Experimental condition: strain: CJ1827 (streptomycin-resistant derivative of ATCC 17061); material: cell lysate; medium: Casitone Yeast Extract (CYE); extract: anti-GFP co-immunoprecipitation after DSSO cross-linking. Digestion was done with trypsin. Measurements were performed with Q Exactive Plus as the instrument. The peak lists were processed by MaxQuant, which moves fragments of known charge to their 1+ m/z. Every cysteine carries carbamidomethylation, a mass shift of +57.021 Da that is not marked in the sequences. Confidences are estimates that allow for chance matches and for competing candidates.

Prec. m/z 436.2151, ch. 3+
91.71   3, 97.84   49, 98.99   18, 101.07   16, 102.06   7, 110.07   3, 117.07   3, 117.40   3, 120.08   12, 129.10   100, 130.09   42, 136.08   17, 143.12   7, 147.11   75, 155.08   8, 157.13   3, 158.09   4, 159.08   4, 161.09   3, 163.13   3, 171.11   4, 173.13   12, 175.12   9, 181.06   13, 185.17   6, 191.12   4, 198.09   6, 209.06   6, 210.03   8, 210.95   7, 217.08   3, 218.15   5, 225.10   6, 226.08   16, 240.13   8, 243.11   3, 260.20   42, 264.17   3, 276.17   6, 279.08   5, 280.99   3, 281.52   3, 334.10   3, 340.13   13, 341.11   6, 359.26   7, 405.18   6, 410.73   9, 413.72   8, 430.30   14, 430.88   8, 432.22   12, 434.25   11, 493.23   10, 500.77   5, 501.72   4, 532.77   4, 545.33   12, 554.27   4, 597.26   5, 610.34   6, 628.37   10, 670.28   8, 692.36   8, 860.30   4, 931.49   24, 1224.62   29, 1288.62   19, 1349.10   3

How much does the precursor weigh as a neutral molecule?
The m/z less the proton mass (1.00728), all multiplied by 3, is 1305.623 Da.

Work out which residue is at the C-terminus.
Lysine (K).

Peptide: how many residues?
Residues: 11.

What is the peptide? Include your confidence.
- QNDEKM[Oxidation]DAVLK - 0.99

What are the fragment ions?
- a1, 101.07
- imm E, 102.06
- y1-H2O, 129.10
- y1-NH3, 130.09
- y1, 147.11
- b2-H2O, 225.10
- b2-NH3, 226.08
- b2, 243.11
- y2, 260.20
- internal-M[Oxidation]DA, 334.10
- b3-H2O, 340.13
- b3-NH3, 341.11
- y3, 359.26
- internal-EKM[Oxidation], 405.18
- y7 2+, 410.73
- y4, 430.30
- y9-CH4SO 2+, 500.77
- y9 2+, 532.77
- y5, 545.33
- b5-H2O, 597.26
- y6-CH4SO, 628.37
- y6, 692.36
- b7-NH3, 860.30
- y8-H2O, 931.49

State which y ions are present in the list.
y1, y2, y3, y4, y5, y6, y7 and y9.